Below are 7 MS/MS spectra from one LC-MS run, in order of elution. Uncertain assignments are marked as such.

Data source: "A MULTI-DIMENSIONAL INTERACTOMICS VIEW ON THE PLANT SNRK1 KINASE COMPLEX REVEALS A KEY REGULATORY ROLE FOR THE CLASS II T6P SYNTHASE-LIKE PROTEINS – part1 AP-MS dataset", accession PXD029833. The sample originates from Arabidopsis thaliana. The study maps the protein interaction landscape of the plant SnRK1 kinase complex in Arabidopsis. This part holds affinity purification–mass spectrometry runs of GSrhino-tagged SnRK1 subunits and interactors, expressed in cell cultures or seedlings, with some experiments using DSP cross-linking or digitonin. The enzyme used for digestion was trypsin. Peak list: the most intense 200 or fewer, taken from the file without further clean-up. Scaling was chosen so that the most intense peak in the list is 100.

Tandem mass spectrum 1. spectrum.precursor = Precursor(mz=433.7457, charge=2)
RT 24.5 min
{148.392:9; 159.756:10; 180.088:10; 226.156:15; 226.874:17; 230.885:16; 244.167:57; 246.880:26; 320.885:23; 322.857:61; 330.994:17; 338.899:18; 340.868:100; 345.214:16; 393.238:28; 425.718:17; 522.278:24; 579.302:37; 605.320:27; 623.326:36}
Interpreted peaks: 244.167 = y2; 345.214 = y3; 393.238 = b3; 522.278 = b4; 623.326 = b5; 226.156 = y2-H2O; 605.320 = b5-H2O
Best candidate: RVHETPK
Confidence in the match: 45%
Other candidates: none

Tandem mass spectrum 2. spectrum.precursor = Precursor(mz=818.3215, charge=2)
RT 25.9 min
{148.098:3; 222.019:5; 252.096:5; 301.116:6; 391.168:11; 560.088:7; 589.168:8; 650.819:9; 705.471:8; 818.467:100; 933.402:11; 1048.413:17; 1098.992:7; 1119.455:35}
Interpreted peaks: 933.402 = y8; 1048.413 = y9; 1119.455 = y10; 301.116 = b3
Best candidate: ANDSEADGENEENNK
Confidence in the match: 90%
Other candidates: none
Mods: none
Precursor error: -0.5 ppm
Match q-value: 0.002
Residues the ladder does not order: A1-D3, S4-E5, G8-K15

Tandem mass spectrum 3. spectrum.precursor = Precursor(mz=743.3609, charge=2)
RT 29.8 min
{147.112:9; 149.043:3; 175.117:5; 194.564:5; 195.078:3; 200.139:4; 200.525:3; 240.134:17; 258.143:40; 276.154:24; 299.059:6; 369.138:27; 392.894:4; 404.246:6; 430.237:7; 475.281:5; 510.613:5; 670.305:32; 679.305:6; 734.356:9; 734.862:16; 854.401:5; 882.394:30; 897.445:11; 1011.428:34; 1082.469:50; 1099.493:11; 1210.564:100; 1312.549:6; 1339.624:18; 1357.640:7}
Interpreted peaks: 147.112 = y1; 276.154 = y2; 404.246 = y3; 475.281 = y4; 369.138 = b3; 882.394 = b7; 1011.428 = b8; 1082.469 = b9; 1210.564 = b10; 1339.624 = b11; 670.305 = b11 2+; 258.143 = y2-H2O; 1357.640 = y11-NH3; 734.356 = precursor-H2O 2+; 200.139 = int AK; 734.862 = precursor-H2O 2+ M+1
Best candidate: [Gln->pyro-Glu]-QEQIERDEAKEK
Confidence in the match: 99%
Other candidates: none
Mods: cyclisation to pyroglutamate on the N-terminus
Precursor error: -2.3 ppm
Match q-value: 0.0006
Residues the ladder does not order: Q1-Q3, I4-D7

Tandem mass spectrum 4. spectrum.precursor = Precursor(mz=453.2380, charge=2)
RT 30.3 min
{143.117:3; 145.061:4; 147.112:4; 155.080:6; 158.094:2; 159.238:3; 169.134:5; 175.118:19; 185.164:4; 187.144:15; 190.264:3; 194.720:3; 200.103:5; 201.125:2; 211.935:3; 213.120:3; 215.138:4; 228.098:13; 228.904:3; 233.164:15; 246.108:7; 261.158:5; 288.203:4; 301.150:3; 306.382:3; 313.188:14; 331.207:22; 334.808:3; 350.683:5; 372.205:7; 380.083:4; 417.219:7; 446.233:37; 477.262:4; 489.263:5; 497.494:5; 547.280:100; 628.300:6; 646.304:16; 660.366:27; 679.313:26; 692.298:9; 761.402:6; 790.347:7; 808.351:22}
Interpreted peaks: no assignments
Best candidate: not identified

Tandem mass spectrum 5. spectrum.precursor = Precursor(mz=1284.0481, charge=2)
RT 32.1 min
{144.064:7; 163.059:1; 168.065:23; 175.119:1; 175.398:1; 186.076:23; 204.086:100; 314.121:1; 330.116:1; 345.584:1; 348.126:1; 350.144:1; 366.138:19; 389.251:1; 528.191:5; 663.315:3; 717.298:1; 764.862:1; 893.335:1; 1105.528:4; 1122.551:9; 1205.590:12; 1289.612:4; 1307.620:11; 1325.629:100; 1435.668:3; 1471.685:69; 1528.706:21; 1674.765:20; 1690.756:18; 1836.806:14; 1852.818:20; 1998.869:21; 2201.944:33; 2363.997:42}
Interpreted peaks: no assignments
Best candidate: no confident match

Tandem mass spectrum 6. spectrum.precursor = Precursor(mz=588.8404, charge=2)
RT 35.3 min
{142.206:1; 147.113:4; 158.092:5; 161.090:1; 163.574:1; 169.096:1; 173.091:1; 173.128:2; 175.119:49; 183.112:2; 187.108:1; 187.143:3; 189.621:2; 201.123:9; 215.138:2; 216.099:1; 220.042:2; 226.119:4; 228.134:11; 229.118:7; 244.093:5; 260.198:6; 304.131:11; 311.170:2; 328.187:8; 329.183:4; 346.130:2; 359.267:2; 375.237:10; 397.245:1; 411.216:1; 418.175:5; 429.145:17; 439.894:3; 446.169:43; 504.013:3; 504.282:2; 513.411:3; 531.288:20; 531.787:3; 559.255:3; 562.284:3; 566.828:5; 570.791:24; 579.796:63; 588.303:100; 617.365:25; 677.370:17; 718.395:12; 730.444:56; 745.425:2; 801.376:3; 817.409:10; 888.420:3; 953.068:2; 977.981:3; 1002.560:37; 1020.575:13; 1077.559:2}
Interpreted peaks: no assignments
Best candidate: unidentified

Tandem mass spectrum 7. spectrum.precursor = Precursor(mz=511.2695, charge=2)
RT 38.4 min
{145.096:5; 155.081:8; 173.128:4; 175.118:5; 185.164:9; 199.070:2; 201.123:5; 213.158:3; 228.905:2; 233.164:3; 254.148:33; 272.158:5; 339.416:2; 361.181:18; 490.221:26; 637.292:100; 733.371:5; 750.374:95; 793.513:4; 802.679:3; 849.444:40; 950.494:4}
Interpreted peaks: no assignments
Best candidate: unassigned